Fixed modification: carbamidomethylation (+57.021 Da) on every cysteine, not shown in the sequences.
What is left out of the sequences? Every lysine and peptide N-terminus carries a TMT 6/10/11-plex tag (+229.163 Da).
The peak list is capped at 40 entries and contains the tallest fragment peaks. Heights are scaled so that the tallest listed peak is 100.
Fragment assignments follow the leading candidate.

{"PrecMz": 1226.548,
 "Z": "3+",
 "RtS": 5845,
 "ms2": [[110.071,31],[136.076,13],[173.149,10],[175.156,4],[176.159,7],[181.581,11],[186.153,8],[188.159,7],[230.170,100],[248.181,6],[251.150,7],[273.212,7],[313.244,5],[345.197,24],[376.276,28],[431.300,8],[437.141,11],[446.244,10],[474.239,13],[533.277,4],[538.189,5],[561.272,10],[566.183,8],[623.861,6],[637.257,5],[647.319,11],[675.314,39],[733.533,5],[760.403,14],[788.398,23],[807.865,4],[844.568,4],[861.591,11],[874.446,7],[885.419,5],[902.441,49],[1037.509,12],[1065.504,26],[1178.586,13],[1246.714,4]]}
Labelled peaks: 110.071 [imm(H)], 136.076 [imm(Y)], 230.170 [intact tag], 251.150 [int LH], 345.197 [b1], 376.276 [y1], 431.300 [y3++], 446.244 [a2], 474.239 [b2], 533.277 [a3], 561.272 [b3], 623.861 [y7-H3PO4++], 647.319 [a4], 675.314 [b4], 733.533 [y2], 760.403 [a5], 788.398 [b5], 807.865 [b12-H3PO4++], 844.568 [y3-NH3], 861.591 [y3], 874.446 [a6], 885.419 [b6-NH3], 902.441 [b6], 1037.509 [a7], 1065.504 [b7], 1178.586 [b8], 1246.714 [y7-H3PO4]
ID: DESNLNYLHS(ph)DDEVFMDNS(ph)SDQKK [70%] / DESNLNYLHS(ph)DDEVFMDNSS(ph)DQKK [30%]
From protein: PH domain-containing protein (PF3D7_1141300, Q8IHV2)
Protein positions: 217-240
Organism: Plasmodium falciparum

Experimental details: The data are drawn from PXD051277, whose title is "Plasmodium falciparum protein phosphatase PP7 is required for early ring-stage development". Source species: Plasmodium falciparum 3D7. Sample conditions: strain: 3D7 DiCre PP7-HA:loxP; material: schizonts (saponin-lysed parasite pellet); medium: RPMI 1640 with Albumax II in human erythrocytes; extract: SMOAC phosphopeptide enrichment, basic reversed-phase fractionation; tmt channels: vehicle (DMSO) vs rapamycin-induced PP7 disruption, 5 each; fraction: fraction 4. Digestion enzyme: trypsin. Instrument used: Orbitrap Eclipse. Fragmentation used: HCD.